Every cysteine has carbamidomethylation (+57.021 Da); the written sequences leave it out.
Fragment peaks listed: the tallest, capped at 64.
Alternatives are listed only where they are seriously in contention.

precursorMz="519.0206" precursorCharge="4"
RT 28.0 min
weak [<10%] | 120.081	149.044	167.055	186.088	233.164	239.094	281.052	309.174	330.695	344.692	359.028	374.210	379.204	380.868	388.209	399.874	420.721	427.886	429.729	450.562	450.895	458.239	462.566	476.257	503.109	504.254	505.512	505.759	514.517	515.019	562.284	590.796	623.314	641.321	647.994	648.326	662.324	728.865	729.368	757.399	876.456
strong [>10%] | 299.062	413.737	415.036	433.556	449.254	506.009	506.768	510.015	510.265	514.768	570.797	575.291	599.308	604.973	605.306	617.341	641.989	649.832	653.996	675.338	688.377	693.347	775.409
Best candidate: IFRAEASTGQDAPRQAQAR
Match probability: 0.99
Chemical formula: C86H141N31O29
Theoretical neutral mass: 2072.0511 Da
Share of listed intensity explained: 58%
Order not fixed by the main ion series: R3-E5, P13-R19
Identified fragments: {"120.081": "imm F", "186.088": "int. GQ", "233.164": "a2", "309.174": "b5^2", "344.692": "b6^2", "379.204": "b7-H2O^2", "380.868": "y10^3", "388.209": "b7^2", "399.874": "y11^3", "413.737": "y7^2", "429.729": "b8-H2O^2", "433.556": "y12^3", "449.254": "y8^2", "458.239": "b9-H2O^2", "462.566": "y13^3", "504.254": "int. FRAE", "506.768": "y9^2", "514.517": "parent-H2O^4", "514.768": "parent-NH3^4", "515.019": "parent-NH3^4 13C", "562.284": "y10-NH3^2", "570.797": "y10^2", "590.796": "y11-NH3^2", "599.308": "y11^2", "604.973": "y17^3", "605.306": "y17^3 13C", "617.341": "b5", "641.321": "y12-NH3^2", "649.832": "y12^2", "653.996": "y18^3", "688.377": "b6", "693.347": "y13^2", "728.865": "y14^2", "729.368": "y14^2 13C", "757.399": "b7-H2O", "775.409": "b7", "876.456": "b8"}

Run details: Biological source: Homo sapiens. Digestion of the proteins employed trypsin. Fragmented using HCD.